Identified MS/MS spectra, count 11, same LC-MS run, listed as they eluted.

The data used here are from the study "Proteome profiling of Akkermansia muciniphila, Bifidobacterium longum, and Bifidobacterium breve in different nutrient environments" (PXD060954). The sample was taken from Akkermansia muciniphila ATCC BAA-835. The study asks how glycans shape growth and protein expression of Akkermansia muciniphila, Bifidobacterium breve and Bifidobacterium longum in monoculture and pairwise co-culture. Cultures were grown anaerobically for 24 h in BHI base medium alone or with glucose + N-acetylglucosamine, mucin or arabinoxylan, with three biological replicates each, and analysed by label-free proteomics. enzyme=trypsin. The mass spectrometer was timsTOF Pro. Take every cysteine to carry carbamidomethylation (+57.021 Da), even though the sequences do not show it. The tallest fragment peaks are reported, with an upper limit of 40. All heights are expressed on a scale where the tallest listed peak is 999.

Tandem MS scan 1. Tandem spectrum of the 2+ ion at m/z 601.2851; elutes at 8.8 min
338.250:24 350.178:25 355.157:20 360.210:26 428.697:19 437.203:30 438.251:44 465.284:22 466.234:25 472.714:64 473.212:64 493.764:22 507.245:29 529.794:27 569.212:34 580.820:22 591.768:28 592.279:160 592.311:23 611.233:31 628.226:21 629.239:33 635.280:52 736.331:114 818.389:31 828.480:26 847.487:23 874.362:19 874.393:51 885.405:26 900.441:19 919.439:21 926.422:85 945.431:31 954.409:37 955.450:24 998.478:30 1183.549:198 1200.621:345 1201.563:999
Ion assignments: y5 (635.280); y6 +T (736.331); y7++ +H (437.203); y8++ +A (472.714); b5 (466.234); y8-H2O (926.422); precursor-H2O++ (592.279); precursor (1201.563); y8++ iso1 (473.212)
Proposed sequence: SGIAHTMEEAR
How sure: 90%
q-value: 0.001
Protein's organism: Akkermansia muciniphila

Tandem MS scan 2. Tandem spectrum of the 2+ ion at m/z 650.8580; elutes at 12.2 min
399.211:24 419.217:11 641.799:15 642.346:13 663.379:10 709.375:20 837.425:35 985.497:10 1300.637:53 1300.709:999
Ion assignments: y6 (663.379); b3 +NQR (399.211); b7 (709.375); b8 +Q (837.425); b8++ (419.217); precursor-NH3++ (642.346); precursor (1300.709)
Proposed sequence: NQRPAAAQFLGK
How sure: 90%
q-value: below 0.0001
Protein's organism: Akkermansia muciniphila

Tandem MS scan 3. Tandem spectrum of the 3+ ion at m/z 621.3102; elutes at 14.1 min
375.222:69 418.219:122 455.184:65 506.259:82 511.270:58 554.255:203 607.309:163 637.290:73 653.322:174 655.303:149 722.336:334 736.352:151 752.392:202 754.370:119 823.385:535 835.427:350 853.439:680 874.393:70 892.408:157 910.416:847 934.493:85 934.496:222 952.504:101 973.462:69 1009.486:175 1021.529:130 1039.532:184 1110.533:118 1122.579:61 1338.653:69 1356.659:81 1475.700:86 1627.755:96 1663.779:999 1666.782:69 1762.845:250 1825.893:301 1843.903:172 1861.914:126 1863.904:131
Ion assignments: y3 +LDK (375.222); y4 +M (506.259); y5 +T (607.309); y6 +D (722.336); y7 +T (823.385); y8 +S (910.416); y9 +V (1009.486); y10 +T (1110.533); y12 +EV (1338.653); y13 +H (1475.700); y15 +ST (1663.779); y16 +V (1762.845); b6 (653.322); b7 +V (752.392); b8 +T (853.439); b9 +V (952.504); b10 +S (1039.532); b13 +TDT (1356.659); y8-H2O (892.408); b8-H2O (835.427); b8-H2O++ (418.219); b9-H2O (934.496); b10-H2O (1021.529); b10-H2O++ (511.270); b11-H2O (1122.579); precursor (1861.914); int STHE (455.184)
Proposed sequence: VVSTHEVTVSTDTMLDK
How sure: 99%
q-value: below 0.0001
Protein's organism: Akkermansia muciniphila

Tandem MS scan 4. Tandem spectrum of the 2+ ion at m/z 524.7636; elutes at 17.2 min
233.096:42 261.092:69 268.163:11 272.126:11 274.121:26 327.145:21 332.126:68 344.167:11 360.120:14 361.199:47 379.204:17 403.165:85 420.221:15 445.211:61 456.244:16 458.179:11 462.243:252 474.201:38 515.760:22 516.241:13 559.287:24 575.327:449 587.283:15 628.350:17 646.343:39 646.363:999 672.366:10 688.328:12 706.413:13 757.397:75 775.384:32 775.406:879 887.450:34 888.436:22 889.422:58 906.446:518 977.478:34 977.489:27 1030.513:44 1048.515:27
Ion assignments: y2 +WR (361.199); y3 +T (462.243); y4 +L (575.327); y5 +A (646.363); y6 +E (775.406); y7 +M (906.446); y8 +A (977.489); b3 +AAM (274.121); b4 +E (403.165); b5 +A (474.201); b6 +L (587.283); b7 +T (688.328); y2-NH3 (344.167); y5-H2O (628.350); y6-H2O (757.397); y6-H2O++ (379.204); y7-H2O (888.436); y7-NH3 (889.422); a6 (559.287); precursor-H2O++ (515.760); precursor (1048.515); int AME (332.126); int MEAL (445.211)
Proposed sequence: AAMEALTWR
How sure: 99%
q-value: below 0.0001
Protein's organism: Akkermansia muciniphila

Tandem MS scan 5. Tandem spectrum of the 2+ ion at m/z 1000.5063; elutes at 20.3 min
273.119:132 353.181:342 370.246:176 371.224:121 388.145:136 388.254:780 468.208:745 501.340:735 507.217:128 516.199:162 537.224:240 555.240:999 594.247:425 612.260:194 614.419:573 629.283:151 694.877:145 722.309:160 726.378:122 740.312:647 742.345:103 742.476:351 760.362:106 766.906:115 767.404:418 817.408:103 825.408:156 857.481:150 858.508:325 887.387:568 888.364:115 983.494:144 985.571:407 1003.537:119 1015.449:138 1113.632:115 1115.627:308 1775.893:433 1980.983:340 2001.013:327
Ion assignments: y3 +QLK (388.254); y4 +I (501.340); y5 +I (614.419); y6 +Q (742.476); y8 +QD (985.571); y9 +Q (1113.632); y11++ +QF (694.877); y13++ +SG (766.906); y15 +QD (1775.893); b3 +[-17.0265]-QIQ (353.181); b4 +D (468.208); b5 +S (555.240); b6 +G (612.260); b7 +Q (740.312); b8 +F (887.387); b9 +Q (1015.449); y3-H2O (370.246); y3-NH3 (371.224); b5-H2O (537.224); b6-H2O (594.247); b7-H2O (722.309); int SGQ (273.119); int QDSG (388.145)
Proposed sequence: [-17.0265]-QIQDSGQFQQDQIIQLK
How sure: 99%
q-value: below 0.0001
Protein's organism: Akkermansia muciniphila

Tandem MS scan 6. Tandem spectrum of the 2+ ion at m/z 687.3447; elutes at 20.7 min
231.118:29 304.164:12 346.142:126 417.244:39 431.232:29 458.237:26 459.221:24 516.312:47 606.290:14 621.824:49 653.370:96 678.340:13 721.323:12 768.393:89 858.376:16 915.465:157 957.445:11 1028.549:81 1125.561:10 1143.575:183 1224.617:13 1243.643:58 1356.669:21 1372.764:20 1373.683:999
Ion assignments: y2 +ER (304.164); y3 +L (417.244); y4 +V (516.312); y5 +H (653.370); y6 +D (768.393); y7 +F (915.465); y7++ (458.237); y8 +I (1028.549); y9 +D (1143.575); y10++ +V (621.824); b2 +MV (231.118); b3 +D (346.142); b4 +I (459.221); b5 +F (606.290); b6 +D (721.323); b7 +H (858.376); b8 +V (957.445); y9-H2O (1125.561); a4 (431.232); precursor-H2O++ (678.340); precursor (1373.683)
Proposed sequence: MVDIFDHVLER
How sure: 99%
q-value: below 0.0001
Protein's organism: Akkermansia muciniphila

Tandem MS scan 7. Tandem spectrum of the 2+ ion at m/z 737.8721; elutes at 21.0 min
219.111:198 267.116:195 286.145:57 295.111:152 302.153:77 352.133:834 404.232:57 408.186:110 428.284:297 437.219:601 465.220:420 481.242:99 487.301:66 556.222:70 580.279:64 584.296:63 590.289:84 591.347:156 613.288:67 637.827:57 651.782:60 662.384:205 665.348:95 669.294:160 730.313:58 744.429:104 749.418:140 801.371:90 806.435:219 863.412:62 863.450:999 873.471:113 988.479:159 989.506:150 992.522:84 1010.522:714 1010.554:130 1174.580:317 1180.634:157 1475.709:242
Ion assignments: y4 (428.284); y5 +Y (591.347); y6 +A (662.384); y7 +S (749.418); y8 +G (806.435); y9 +G (863.450); y10 +F (1010.522); y12 +GI (1180.634); b2 +YM (295.111); b3 +G (352.133); b4 +I (465.220); b6 +FG (669.294); y10-H2O (992.522); a2 (267.116); a4 (437.219); int MGI (302.153)
Proposed sequence: YMGIFGGSAYPIAK
How sure: 99%
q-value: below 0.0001
Protein's organism: Akkermansia muciniphila
Probable co-eluting peptide: SLVWDEAQVLTGR, charge 2, m/z 737.39; its peaks: y7 (744.429); b7 (801.371); y8 (873.471); y10 (1174.580)

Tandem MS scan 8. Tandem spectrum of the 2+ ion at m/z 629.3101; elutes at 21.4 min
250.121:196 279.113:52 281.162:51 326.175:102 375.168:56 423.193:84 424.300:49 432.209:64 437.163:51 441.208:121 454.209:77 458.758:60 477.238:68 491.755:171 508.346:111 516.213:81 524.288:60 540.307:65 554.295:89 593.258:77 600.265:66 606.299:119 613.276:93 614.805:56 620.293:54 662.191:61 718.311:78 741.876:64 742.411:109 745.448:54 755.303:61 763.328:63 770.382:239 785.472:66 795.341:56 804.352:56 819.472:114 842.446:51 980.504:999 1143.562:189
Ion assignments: y3 +FM[+15.9949]K (441.208); y4 +L (554.295); y6 +SE (770.382); y8 +PL (980.504); y9 +Y (1143.562); b3 +NYP (375.168); a2 (250.121); precursor-H2O++ (620.293)
Proposed sequence: NYPLSELFM[+15.9949]K
How sure: 99%
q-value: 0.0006
Protein's organism: Akkermansia muciniphila

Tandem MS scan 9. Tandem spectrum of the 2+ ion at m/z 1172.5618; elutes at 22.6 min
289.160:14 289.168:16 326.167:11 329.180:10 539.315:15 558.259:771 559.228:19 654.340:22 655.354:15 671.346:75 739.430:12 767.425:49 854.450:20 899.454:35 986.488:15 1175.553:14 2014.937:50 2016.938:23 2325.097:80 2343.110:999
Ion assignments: y2 +NR (289.160); y5 +PGD (558.259); y6 +I (671.346); y8 +DL (899.454); y9 +S (986.488); y19 (2014.937); b3 +LNT (329.180); b5 +PL (539.315); b6 +D (654.340); b7 +L (767.425); b8 +S (854.450); a7 (739.430); precursor (2343.110); int PLD (326.167)
Proposed sequence: LNTPLDLSADEGMSDLIPGDNR at M+1
How sure: 90%

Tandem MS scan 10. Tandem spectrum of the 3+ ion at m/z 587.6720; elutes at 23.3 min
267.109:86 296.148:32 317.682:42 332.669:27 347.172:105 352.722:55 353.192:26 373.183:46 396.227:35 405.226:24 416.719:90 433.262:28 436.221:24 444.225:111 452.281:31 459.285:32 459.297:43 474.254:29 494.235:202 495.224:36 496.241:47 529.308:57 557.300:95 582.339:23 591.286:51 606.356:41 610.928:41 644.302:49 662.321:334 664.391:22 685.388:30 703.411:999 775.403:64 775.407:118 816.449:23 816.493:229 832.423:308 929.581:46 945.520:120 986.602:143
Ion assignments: y4 (459.297); y5 +F (606.356); y6 +P (703.411); y7 +L (816.493); y8 +I (929.581); y9 +G (986.602); b2 +EH (267.109); b4 +IN (494.235); b5 +P (591.286); b5++ (296.148); b6 +A (662.321); b7 +L (775.407); b8 +G (832.423); b8++ (416.719); b9 +I (945.520); int FQA (347.172); int INPA (396.227); int PFQA (444.225)
Proposed sequence: EHINPALGILPFQALK
How sure: 98%
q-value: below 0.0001
Protein's organism: Akkermansia muciniphila

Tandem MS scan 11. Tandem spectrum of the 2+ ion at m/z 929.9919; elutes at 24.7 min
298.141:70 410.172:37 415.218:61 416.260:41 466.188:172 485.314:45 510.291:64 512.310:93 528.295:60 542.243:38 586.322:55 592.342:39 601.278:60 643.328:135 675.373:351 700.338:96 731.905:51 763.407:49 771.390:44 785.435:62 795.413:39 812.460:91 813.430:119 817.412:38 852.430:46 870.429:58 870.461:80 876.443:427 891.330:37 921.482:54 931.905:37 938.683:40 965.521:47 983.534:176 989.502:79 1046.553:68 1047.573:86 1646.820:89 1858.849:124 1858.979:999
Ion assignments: y4 (466.188); y8 (876.443); y10 +GL (1046.553); y16 (1646.820); b4 (415.218); b5 +L (528.295); b6 +D (643.328); b7 +G (700.338); b8 +L (813.430); b9 +G (870.461); b10 +L (983.534); b5-H2O (510.291); b8-H2O (795.413); b9-H2O (852.430); b10-H2O (965.521); a8 (785.435); precursor-NH3++ (921.482); precursor (1858.979)
Proposed sequence: LVDSLDGLGLPSLIGM[+15.9949]DK
How sure: 99%
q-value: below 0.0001
Protein's organism: Akkermansia muciniphila